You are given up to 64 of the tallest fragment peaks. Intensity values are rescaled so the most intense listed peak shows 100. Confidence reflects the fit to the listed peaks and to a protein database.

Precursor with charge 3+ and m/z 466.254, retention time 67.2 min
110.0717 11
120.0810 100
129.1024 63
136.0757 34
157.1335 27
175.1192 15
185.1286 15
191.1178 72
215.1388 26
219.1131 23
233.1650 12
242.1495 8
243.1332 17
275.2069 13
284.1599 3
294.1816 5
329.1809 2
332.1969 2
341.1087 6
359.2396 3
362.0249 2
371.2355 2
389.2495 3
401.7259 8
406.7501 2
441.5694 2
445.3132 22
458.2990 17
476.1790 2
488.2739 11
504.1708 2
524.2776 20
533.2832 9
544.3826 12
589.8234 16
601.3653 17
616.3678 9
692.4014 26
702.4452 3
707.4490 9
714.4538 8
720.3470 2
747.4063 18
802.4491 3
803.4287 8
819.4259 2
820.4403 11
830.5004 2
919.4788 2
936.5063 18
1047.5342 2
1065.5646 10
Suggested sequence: AFIENDYVGIKK
Probability correct: 0.99
Modified residues: none
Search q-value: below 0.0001
Fragment assignments: 120.08 is immonium F, 129.10 is y1-H2O, 136.08 is immonium Y, 191.12 is a2, 215.14 is int(IE-CO), 219.11 is b2, 243.13 is int(IE), 275.21 is y2, 332.20 is b3, 445.31 is y4, 524.28 is y9-H2O²⁺, 533.28 is y9²⁺, 544.38 is y5, 589.82 is y10²⁺, 707.45 is y6, 919.48 is y8-NH3, 936.51 is y8, 1065.56 is y9

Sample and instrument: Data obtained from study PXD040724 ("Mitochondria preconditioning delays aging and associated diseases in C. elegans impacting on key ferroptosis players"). Sample from Caenorhabditis elegans. Experimental condition: material: whole worms; extract: tryptic digest of worm lysate. The digest was prepared with trypsin. MS/MS acquired on Q Exactive.